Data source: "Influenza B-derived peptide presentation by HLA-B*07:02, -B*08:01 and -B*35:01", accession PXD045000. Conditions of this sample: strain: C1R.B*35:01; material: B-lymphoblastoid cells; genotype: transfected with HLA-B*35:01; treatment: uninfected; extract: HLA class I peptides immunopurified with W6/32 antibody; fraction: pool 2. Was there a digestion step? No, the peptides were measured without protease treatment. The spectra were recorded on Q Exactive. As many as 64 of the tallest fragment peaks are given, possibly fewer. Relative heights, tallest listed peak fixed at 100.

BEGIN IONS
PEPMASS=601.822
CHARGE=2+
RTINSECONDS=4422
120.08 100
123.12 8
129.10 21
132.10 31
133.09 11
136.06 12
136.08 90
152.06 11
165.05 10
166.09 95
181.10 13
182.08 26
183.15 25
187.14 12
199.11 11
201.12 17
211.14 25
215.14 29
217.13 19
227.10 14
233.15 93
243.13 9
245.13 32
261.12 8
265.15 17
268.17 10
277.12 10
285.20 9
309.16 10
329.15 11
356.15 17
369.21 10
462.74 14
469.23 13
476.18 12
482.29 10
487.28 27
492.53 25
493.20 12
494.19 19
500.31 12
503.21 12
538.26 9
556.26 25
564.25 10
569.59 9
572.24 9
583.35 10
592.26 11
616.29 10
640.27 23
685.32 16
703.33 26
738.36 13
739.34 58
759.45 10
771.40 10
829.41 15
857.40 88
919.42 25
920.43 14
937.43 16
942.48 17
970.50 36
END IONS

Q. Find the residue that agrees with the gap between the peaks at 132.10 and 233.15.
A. Gap of 101.05 observed, consistent with residue mass 101.05 for threonine (T).

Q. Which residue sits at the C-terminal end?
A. Leucine or isoleucine, symbol L/I.

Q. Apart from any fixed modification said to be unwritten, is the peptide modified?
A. Nope.

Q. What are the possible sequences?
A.
- FPEELSPGITL: 0.99

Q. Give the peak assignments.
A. 132.10: y1, 215.14: y2-18, 217.13: a2, 233.15: y2, 245.13: b2, 268.17: int PGI, 356.15: int PEE, 369.21: int PGIT, 469.23: int PEEL, 482.29: y5-18, 500.31: y5, 503.21: b4, 556.26: int PEELS, 616.29: b5, 685.32: b6-18, 703.33: b6, 829.41: a8, 857.40: b8

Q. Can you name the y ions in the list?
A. y1, y2 and y5.